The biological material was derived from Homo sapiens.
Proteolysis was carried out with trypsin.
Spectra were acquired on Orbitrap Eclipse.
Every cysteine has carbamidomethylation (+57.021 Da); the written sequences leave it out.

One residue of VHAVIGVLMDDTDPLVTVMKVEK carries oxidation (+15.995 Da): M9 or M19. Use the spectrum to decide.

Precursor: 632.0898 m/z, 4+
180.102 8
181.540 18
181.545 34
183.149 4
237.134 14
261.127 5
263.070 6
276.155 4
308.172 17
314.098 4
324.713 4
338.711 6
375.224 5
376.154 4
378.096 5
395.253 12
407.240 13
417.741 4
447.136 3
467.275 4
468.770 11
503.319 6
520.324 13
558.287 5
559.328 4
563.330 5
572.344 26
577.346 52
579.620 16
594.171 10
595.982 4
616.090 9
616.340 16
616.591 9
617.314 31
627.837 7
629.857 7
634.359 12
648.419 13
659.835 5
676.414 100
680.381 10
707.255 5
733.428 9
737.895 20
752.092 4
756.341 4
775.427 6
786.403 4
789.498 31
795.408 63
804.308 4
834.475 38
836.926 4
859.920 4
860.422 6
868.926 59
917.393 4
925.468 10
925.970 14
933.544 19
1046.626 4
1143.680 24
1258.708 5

M9 bears the modification, and the peptide is VHAVIGVLM(+15.99)DDTDPLVTVMKVEK. When tested against y10²⁺ at 572.344, y14²⁺ at 795.408 and y7 at 834.475, the placement at M9 holds and the placement at M19 does not.

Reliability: 0.99
Peaks accounted for:
676.414,b7
795.408,y14²⁺
868.926,y15²⁺
577.346,b6
834.475,y7
617.314,y16³⁺
789.498,b8
572.344,y10²⁺
1143.680,y10
737.895,y13²⁺
933.544,y8
308.172,b3
616.340,precursor-CH4SO⁴⁺+i
579.620,y15³⁺
925.970,y16²⁺+i
237.134,b2
520.324,b5
648.419,a7
407.240,b4
395.253,b8²⁺
634.359,y5
468.770,b9²⁺
680.381,y12²⁺
925.468,y16²⁺
616.591,precursor-CH4SO⁴⁺+2i
733.428,y6
616.090,precursor-CH4SO⁴⁺
629.857,y11²⁺
627.837,precursor-NH3⁴⁺
503.319,y4
338.711,b7²⁺
263.070,internal-M(+15.99)D
860.422,y15-H2O²⁺+i
378.096,internal-M(+15.99)DD
261.127,internal-LM(+15.99)
375.224,y3
1258.708,y11
1046.626,y9
786.403,y14-H2O²⁺
376.154,internal-LM(+15.99)D
276.155,y2
467.275,y8²⁺
417.741,y7²⁺
836.926,y15-CH4SO²⁺
859.920,y15-H2O²⁺
447.136,internal-DDTD